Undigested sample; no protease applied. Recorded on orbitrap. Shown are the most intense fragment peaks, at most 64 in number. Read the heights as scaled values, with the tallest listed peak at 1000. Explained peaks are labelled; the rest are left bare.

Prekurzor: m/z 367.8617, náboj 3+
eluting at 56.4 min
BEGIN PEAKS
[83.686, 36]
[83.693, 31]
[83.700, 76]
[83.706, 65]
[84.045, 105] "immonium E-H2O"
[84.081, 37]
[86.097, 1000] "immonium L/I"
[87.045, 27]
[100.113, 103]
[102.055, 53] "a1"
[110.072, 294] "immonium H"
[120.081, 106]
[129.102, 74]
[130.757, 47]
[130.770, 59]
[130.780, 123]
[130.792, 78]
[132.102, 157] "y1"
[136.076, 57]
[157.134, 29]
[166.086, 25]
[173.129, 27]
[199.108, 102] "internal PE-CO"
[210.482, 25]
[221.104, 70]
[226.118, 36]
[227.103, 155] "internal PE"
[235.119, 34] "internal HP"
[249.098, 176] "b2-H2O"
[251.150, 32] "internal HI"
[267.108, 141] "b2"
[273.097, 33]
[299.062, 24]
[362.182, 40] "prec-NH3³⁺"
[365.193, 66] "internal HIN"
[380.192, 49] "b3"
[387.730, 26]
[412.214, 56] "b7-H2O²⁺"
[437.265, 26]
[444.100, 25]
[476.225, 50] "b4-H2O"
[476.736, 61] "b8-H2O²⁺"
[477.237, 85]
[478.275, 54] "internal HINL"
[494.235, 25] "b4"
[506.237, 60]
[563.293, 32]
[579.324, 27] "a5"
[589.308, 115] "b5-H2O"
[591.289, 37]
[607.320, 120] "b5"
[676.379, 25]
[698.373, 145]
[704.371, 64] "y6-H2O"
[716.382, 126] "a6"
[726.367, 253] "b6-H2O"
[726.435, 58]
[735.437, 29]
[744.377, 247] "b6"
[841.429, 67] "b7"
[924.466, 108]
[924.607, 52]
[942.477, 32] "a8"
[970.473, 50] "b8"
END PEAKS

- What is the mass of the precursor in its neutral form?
  Subtract 1.00728 from the m/z and multiply the result by 3: 1100.563 Da.

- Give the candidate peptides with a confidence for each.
  EHINLHPEL
Estimated probability: 0.99
Close rivals: none in contention

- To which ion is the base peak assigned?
  The peak at m/z 86.097 is the ion immonium L/I, which here means the immonium ion of leucine or isoleucine.

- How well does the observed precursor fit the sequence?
  Referenced to the computed m/z of 367.8611, the error is +1.6 ppm.

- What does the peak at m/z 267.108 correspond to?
  The m/z 267.108 peak is b2, meaning the first 2 residues (EH), charge 1+.

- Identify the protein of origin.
  DNA topoisomerase 1 (TOP1, P11387), residues 510 to 518.